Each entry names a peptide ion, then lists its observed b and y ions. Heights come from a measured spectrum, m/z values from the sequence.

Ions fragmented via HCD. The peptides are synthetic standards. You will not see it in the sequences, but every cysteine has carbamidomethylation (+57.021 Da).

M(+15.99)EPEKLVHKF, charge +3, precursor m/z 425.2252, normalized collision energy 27
166.09; 2036 (y1)
216.12; 247 (y3(2+))
265.66; 490 (y4(2+))
277.09; 1531 (b2)
294.18; 2225 (y2)
322.20; 1047 (y5(2+))
386.25; 444 (y6(2+))
431.24; 2783 (y3)
450.77; 206 (y7(2+))
499.30; 9999 (y8(2+))
503.18; 185 (b4)
530.31; 1810 (y4)
631.28; 310 (b5)
643.39; 869 (y5)
744.36; 401 (b6)
771.49; 850 (y6)
843.43; 475 (b7)
900.53; 389 (y7)

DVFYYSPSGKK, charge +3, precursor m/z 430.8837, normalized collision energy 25
147.11; 1283 (y1)
215.10; 3381 (b2)
258.66; 782 (y5(2+))
302.18; 360 (y6(2+))
332.23; 202 (y3)
362.17; 628 (b3)
383.71; 945 (y7(2+))
419.26; 535 (y4)
465.24; 2223 (y8(2+))
516.31; 4323 (y5)
538.77; 5258 (y9(2+))
603.35; 5214 (y6)
766.41; 9999 (y7)
929.47; 1410 (y8)

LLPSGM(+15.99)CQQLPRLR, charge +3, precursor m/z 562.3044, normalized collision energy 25
175.12; 58 (y1)
227.18; 1085 (b2)
391.75; 21 (y6(2+))
535.80; 86 (y8(2+))
541.36; 16 (y4)
609.32; 60 (y9(2+))
637.83; 601 (y10(2+))
681.34; 1082 (y11(2+))
729.87; 9999 (y12(2+))
786.41; 79 (y13(2+))

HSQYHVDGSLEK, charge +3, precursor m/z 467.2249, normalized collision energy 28
147.11; 5092 (y1)
225.10; 1622 (b2)
276.16; 1413 (y2)
327.14; 9999 (b5(2+))
353.16; 917 (b3)
374.20; 354 (y7(2+))
376.68; 2106 (b6(2+))
389.24; 499 (y3)
434.19; 2483 (b7(2+))
442.73; 1512 (y8(2+))
462.70; 2057 (b8(2+))
476.27; 374 (y4)
506.22; 7978 (b9(2+))
516.22; 4826 (b4)
524.26; 583 (y9(2+))
533.29; 3110 (y5)
562.76; 2210 (b10(2+))
588.29; 481 (y10(2+))
627.28; 3613 (b11(2+))
631.80; 5912 (y11(2+))
648.32; 8822 (y6)
653.28; 3508 (b5)
747.39; 6176 (y7)
752.35; 469 (b6)
867.37; 297 (b7)
884.45; 716 (y8)
1011.43; 563 (b9)
1047.51; 403 (y9)
1124.51; 188 (b10)